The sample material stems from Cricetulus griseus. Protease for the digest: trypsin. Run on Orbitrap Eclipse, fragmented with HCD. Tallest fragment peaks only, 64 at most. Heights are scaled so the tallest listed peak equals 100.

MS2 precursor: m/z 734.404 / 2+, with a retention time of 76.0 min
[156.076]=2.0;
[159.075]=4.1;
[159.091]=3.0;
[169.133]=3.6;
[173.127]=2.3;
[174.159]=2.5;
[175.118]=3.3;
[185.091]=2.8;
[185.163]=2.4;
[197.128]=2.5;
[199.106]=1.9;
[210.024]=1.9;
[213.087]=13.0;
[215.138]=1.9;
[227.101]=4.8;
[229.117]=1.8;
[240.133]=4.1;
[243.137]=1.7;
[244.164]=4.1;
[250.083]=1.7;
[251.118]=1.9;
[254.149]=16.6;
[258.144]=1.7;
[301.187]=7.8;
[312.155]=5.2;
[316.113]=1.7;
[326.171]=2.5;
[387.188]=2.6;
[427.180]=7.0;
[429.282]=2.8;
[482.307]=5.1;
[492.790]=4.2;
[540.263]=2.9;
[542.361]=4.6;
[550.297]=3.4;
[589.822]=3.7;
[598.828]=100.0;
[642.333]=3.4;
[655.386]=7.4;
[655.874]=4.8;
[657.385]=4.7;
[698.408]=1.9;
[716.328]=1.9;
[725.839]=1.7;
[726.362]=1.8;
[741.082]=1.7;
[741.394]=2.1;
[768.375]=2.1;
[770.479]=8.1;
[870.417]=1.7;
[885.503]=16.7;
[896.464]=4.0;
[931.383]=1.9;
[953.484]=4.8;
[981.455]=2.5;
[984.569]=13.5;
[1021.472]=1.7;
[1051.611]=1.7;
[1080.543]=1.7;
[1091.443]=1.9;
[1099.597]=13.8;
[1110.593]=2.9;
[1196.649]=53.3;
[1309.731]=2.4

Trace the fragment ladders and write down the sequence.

In neutral form, the 2+ precursor at m/z 734.404 has a mass of 1466.793 Da.

Reading the y ions from the C-terminus, with water plus a proton (19.018) as the start:
y2 244.164: +225.146 = maybe K + P; order not shown
y3 301.187: +57.023 = G
y4 429.282: +128.095 = K
y5 542.361: +113.079 = L/I
y6 657.385: +115.024 = D
y7 770.479: +113.094 = L/I
y8 885.503: +115.024 = D
y9 984.569: +99.066 = V
y10 1099.597: +115.028 = D
y11 1196.649: +97.052 = P
y12 1309.731: +113.082 = L/I
Difference between MH+ and the last y ion: 158.07 = maybe A + S, or G + T; order not shown

That gives {158.07}LPDVDLDLKG{225.146}; these steps do not settle the rest. Mass does not tell L from I, so L stands for either.

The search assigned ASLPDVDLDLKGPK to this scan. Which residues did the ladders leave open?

AS weighs 158.069, for the gap of 158.07.
PK weighs 225.148, for the gap of 225.146.
Its calculated mass is 1466.798 Da, and the precursor gives 1466.793.

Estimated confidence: 99%
What each peak is:
159.075  b2
185.091  int PD-CO
213.087  int PD
229.117  int DL
244.164  y2
254.149  b3-H2O
301.187  y3
312.155  int PDV
326.171  int LPD
427.180  int PDVD
429.282  y4
492.790  y9++
540.263  int PDVDL
542.361  y5
550.297  y10++
589.822  y11-H2O++
598.828  y11++
657.385  y6
770.479  y7
885.503  y8
984.569  y9
1099.597  y10
1196.649  y11
1309.731  y12